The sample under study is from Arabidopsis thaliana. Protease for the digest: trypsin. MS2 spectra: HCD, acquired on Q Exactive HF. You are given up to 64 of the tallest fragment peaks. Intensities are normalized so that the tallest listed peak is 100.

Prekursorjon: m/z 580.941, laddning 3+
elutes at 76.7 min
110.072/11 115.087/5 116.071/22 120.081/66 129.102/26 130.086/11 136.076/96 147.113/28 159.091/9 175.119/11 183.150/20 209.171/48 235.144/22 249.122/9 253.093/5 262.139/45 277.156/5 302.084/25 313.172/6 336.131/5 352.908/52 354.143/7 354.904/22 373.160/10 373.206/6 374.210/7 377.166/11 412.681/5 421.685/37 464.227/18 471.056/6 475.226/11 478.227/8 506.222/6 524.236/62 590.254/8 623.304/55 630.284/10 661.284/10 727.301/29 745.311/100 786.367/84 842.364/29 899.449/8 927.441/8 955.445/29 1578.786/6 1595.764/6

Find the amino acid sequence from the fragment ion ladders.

Neutral precursor mass: 1739.801 Da, from m/z 580.941 at charge 3+.

Reading from the C-terminal end, the y series starts at water plus a proton (19.018):
y1 147.113: +128.095 = K
y2 262.139: +115.026 = D
y3 377.166: +115.027 = D
y4 524.236: +147.070 = F
y5 623.304: +99.068 = V
y6 786.367: +163.063 = Y
y7 899.449: +113.082 = L/I
Final y -> MH+: 841.36 = residues not identified by this step

b series, N-terminal end first, starting from the mass of a proton (1.007):
b(n) 630.284: +629.277 = residues not identified by this step
b(n) 745.311: +115.027 = D
b(n) 842.364: +97.053 = P
b(n) 955.445: +113.081 = L/I

Reading, N- to C-terminus: [gap 629.277]DPLYVFDDK (unresolved stretches are given as masses). I and L are not distinguished.

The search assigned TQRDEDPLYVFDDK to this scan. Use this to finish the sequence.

Gap 629.277 -> TQRDE (629.277)
The whole peptide comes to 1739.800 Da, against 1739.801 measured.

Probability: 99%
Fragment annotation: 745.311 (b6) | 136.076 (imm(Y)) | 786.367 (y6) | 120.081 (imm(F)) | 524.236 (y4) | 623.304 (y5) | 262.139 (y2) | 421.685 (b7++) | 727.301 (b6-H2O) | 955.445 (b8) | 842.364 (b7) | 147.113 (y1) | 129.102 (y1-H2O) | 377.166 (y3) | 130.086 (y1-NH3) | 373.160 (b6++) | 630.284 (b5) | 899.449 (y7) | 478.227 (b8++) | 374.210 (int PLY) | 506.222 (y4-H2O) | 277.156 (int LY) | 412.681 (b7-H2O++)